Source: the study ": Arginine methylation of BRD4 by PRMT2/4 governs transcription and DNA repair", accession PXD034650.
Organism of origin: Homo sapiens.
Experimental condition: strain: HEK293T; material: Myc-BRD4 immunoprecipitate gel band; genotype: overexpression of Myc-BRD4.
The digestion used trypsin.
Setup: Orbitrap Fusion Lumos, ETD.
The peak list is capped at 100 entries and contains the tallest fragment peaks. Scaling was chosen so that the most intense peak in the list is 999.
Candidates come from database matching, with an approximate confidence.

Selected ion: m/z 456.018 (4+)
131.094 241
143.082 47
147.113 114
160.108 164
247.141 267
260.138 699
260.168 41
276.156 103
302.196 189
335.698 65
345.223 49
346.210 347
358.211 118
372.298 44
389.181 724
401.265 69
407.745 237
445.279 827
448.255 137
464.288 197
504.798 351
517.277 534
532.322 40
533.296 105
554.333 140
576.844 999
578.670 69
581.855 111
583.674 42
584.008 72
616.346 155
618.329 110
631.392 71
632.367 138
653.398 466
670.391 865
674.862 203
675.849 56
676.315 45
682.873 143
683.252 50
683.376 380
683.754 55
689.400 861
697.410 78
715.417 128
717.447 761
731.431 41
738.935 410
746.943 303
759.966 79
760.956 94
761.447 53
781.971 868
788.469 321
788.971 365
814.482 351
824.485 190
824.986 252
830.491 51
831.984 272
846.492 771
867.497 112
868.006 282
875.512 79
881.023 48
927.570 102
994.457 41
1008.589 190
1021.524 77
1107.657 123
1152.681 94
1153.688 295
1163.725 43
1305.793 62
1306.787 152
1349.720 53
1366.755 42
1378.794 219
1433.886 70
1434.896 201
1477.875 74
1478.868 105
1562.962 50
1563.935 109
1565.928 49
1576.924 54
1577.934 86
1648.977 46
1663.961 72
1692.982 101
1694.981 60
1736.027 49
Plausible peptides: {"AASVVQPQPLVVVKEEK": "firm, 99%"}
Matched intensity: 70%; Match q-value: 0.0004; From protein: Bromodomain-containing protein 4 (BRD4, O60885); Residues: 1098-1114; Protein's organism: Homo sapiens; Neutral mass: 1820.043 Da
Peak labels: z1+ (131.09), y1+ (147.11), c2+ (160.11), c3+ (247.14), z2+ (260.14), y2+ (276.16), c4+ (346.21), z6++ (358.21), z3+ (389.18), z7++ (407.75), c5+ (445.28), z8++ (464.29), z4+ (517.28), y4+ (533.30), z10++ (576.84), z16+++ (578.67), z5+ (616.35), y5+ (632.37), c7+ (670.39), z12++ (689.40), z6+ (715.42), c14++ (717.45), y6+ (731.43), z13++ (738.94), c15++ (781.97), z14++ (788.47), z14++ M+1 (788.97), z7+ (814.48), z15++ (831.98), c16++ (846.49), z16++ (867.50), z8+ (927.57), c10+ (1008.59), c11+ (1107.66), z10+ (1152.68), z10+H+ (1153.69), c13+ (1305.79), z12+H+ (1378.79), c14+ (1433.89), z13+H+ (1477.88), z13+H+ M+1 (1478.87), z15+H+ (1663.96)